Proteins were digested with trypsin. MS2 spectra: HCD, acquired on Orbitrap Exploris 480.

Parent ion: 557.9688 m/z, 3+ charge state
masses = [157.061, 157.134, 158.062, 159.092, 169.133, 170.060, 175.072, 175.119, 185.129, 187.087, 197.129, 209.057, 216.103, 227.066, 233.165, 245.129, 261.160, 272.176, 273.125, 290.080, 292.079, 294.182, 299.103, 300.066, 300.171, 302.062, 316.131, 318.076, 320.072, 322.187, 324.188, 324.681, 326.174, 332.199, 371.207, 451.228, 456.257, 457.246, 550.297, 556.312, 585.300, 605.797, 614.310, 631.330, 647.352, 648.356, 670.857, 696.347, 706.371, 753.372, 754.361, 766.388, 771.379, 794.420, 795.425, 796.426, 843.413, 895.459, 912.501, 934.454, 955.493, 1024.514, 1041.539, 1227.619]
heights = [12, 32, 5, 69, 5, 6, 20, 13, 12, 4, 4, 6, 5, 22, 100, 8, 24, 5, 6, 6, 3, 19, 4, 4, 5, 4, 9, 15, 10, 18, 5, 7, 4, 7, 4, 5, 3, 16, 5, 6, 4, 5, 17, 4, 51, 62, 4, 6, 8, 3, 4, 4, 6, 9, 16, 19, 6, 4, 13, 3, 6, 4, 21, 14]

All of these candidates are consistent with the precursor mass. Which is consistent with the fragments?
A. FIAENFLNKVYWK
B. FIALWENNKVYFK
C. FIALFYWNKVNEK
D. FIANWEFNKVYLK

(B)
Matching the b and y ions to the spectrum gives 4 for A, 11 for B, 6 for C and 4 for D.

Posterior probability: 0.99
Peaks accounted for:
294.18 → y2
457.25 → y3
556.31 → y4
912.50 → y7
1041.54 → y8
1227.62 → y9
614.31 → y9 2+
670.86 → y10 2+
706.37 → y11 2+
261.16 → b2
332.20 → b3
895.46 → y7-NH3
1024.51 → y8-NH3
605.80 → y9-NH3 2+
233.17 → a2
157.13 → int IA-CO
185.13 → int IA
272.18 → int LW-CO
300.17 → int LW
316.13 → int WE
371.21 → int ALW
456.26 → int NNKV
159.09 → Imm-W